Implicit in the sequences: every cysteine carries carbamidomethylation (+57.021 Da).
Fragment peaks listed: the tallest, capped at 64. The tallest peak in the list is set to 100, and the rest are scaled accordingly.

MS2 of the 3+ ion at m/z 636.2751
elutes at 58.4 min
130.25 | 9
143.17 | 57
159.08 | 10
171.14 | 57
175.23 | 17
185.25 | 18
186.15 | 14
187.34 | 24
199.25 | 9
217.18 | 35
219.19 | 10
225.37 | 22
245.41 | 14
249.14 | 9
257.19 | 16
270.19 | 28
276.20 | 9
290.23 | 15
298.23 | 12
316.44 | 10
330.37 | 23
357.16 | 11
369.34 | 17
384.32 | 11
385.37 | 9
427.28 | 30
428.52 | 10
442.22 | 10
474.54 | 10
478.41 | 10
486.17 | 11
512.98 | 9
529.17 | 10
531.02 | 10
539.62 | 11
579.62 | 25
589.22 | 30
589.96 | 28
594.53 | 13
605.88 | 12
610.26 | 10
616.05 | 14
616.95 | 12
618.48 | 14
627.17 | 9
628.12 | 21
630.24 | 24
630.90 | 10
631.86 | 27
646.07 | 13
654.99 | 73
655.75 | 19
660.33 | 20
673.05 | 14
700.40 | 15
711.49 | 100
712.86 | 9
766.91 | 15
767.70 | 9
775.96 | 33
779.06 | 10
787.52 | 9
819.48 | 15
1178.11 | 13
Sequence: GLVSELMDDCSCIHDR [99%]
Calculated mass: 1905.8019 Da | Error: +0.8 ppm | Intensity explained: 40% | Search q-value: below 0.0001 | Taxon: Mus musculus | Order taken from the database: G1-L2, D8-C10, C12-I13
Ion assignments:
175.23 y1
290.23 y2
427.28 y3
700.40 y5
787.52 y6
589.22 y9++
654.99 y10++
711.49 y11++
775.96 y12++
819.48 y13++
171.14 b2
270.19 b3
143.17 a2

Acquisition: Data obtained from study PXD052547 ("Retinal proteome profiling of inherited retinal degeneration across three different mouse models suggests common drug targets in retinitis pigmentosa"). Organism: Mus musculus. Sample details: material: retina; genotype: RhoP23H/WT heterozygous; health: retinitis pigmentosa model (autosomal dominant). The proteins were cleaved with trypsin. Which instrument and fragmentation? Orbitrap Fusion Lumos and HCD. Expect fragment mass errors of up to 0.5 m/z.